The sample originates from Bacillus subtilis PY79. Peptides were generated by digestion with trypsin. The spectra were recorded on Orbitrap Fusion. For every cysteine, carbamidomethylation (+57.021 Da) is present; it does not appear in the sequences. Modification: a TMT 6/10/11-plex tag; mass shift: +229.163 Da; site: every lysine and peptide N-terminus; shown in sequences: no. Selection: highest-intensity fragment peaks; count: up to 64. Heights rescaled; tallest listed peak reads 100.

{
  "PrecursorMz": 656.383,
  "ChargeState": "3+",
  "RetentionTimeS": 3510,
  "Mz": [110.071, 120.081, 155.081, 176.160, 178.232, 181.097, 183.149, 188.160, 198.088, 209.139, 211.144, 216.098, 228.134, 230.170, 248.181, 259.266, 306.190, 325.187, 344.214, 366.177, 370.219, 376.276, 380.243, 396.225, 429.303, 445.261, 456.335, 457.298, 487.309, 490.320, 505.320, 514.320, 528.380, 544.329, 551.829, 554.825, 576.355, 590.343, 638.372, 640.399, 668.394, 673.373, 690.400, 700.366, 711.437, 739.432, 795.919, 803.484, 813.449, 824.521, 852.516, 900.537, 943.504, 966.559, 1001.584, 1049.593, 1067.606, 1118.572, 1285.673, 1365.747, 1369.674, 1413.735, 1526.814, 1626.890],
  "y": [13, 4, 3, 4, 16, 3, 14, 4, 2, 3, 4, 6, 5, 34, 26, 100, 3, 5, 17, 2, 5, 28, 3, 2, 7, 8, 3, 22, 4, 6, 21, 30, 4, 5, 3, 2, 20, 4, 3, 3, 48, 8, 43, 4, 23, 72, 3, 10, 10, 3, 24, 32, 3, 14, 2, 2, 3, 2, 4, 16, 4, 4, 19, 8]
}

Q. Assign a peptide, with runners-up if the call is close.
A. NIGPGAINTPINAEK
ID confidence: 99%
Competing matches: n/a

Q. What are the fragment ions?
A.
155.081	internal-GP
183.149	internal-PI-CO
198.088	internal-NT-H2O
211.144	internal-PI
216.098	internal-NT
228.134	internal-IN
230.170	whole tag
325.187	internal-PIN
344.214	b1
376.276	y1
396.225	internal-PINA
429.303	a2
457.298	b2
487.309	y2-H2O
505.320	y2
514.320	b3
576.355	y3
640.399	a5
668.394	b5
673.373	y4-NH3
690.400	y4
711.437	a6
739.432	b6
803.484	y5
824.521	a7
852.516	b7
900.537	y6
966.559	b8
1001.584	y7
1049.593	b9-H2O
1067.606	b9